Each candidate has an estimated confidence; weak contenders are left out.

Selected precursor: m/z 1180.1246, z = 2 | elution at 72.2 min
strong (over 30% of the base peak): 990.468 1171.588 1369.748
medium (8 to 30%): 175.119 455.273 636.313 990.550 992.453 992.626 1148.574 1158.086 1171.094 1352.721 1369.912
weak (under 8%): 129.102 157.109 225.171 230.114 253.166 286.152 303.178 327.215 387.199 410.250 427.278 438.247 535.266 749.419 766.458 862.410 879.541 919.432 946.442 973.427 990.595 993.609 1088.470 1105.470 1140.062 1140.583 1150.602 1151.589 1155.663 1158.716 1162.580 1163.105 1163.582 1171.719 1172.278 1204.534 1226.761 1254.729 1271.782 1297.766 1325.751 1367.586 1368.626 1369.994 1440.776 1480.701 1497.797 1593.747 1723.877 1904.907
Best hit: RIGQPTLLLYVDAGPETMTQR
Confidence: almost certain
Lower-ranked matches: none
Modifications: none
Theoretical neutral mass: 2358.2366 Da
Precursor mass error: -0.8 ppm
Intensity explained: 36%
Neutral mass: 2358.235 Da
Fragment ions:
- 157.109: y1-H2O
- 175.119: y1
- 253.166: b2-NH3
- 286.152: y2-NH3
- 303.178: y2
- 327.215: b3
- 387.199: y3-NH3
- 427.278: a4
- 438.247: b4-NH3
- 455.273: b4
- 535.266: y4
- 636.313: y5
- 749.419: b14++
- 766.458: b7
- 862.410: y7
- 879.541: b8
- 919.432: y8
- 990.468: y9
- 992.626: b9
- 1088.470: y10-NH3
- 1480.701: y13

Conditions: Organism(s): Homo sapiens. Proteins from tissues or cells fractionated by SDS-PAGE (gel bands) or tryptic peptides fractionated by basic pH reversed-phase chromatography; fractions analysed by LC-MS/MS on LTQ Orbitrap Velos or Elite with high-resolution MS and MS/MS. Sample conditions: clinical group: histologically normal; time: adult; material: retina; extract: SDS-PAGE gel protein fractionation; method: gel fractionation, LTQ Orbitrap Elite; fraction: 19. Digest: trypsin. Fragmentation by HCD.